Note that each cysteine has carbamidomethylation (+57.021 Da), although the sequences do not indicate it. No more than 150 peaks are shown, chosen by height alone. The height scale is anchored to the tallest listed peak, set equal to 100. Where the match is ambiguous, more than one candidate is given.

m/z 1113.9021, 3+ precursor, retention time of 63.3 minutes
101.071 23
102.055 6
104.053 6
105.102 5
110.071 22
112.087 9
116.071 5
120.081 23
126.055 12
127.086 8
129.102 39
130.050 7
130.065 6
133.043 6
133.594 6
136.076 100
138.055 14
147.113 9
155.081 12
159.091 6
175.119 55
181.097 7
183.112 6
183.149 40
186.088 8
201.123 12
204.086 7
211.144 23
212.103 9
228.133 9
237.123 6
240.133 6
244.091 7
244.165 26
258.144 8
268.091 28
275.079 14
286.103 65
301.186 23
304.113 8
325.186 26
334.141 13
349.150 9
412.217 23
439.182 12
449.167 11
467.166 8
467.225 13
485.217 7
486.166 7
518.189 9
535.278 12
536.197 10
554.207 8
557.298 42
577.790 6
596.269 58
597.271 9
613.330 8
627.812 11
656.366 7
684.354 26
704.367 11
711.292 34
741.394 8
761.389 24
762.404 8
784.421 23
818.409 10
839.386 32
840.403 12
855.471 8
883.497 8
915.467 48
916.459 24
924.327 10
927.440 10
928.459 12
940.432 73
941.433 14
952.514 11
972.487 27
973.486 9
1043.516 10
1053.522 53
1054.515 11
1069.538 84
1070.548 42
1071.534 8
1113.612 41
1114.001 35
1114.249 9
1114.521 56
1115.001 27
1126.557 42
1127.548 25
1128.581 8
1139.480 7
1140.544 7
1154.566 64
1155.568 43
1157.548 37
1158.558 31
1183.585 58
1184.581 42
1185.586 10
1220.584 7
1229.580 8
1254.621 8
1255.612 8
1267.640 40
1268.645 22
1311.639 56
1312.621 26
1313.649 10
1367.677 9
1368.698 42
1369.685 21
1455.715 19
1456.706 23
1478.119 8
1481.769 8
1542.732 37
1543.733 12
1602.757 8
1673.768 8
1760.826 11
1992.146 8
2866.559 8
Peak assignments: y1 +K = 147.113 | y2 +P = 244.165 | y3 +G = 301.186 | y6 +GAQ = 557.298 | y7 +F = 704.367 | y8 +G = 761.389 | y9 +G = 818.409 | y10 +P = 915.467 | y11 +G = 972.487 | y12 +P = 1069.538 | y12++ = 535.278 | y13 +G = 1126.557 | y14 +G = 1183.585 | y16 +GA = 1311.639 | y18 +YQ = 1602.757 | b5 = 656.366 | b6 +Q = 784.421 | b7 +V = 883.497 | b8 +C = 1043.516 | b10 +NP = 1254.621 | b10++ = 627.812 | b11++ +I = 684.354 | y1-H2O = 129.102 | y4-NH3 = 412.217 | y26-NH3++ = 1220.584 | b9-NH3 = 1140.544 | int(GAG) = 186.088 | int(GGP) = 212.103 | int(ISG-H2O) = 240.133 | int(ISG) = 258.144 | int(NPI) = 325.186 | int(YQG) = 349.150 | int(CNPI) = 485.217 | imm. Q = 101.071 | imm. E = 102.055 | imm. R-NH3 = 112.087 | imm. F = 120.081 | imm. C(cam) = 133.043 | imm. Y = 136.076 | y11 isotope = 973.486 | y12 isotope = 1070.548 | y14 isotope = 1184.581 | y14 2nd isotope = 1185.586
Putative peptide: RKELEQVCNPIISGLYQGAGGPGPGGFGAQGPK [near certain]
Modifications: only the fixed ones | Elemental formula: C146H231N43O45S | Calculated mass: 3338.6830 Da | Precursor mass error: +0.4 ppm | Matched intensity: 38% | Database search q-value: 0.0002 | Source protein: Heat shock 70 kDa protein 1A (HSPA1A, P0DMV8) | Organism: Homo sapiens | Neutral mass: 3338.684 Da | Order not fixed by the main ion series: R1-E5, N9-P10, I12-L15, Y16-Q17, G18-A19, G28-Q30

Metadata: This one is from Homo sapiens. Digest: trypsin. Acquisition details: instrument Q Exactive, fragmentation HCD.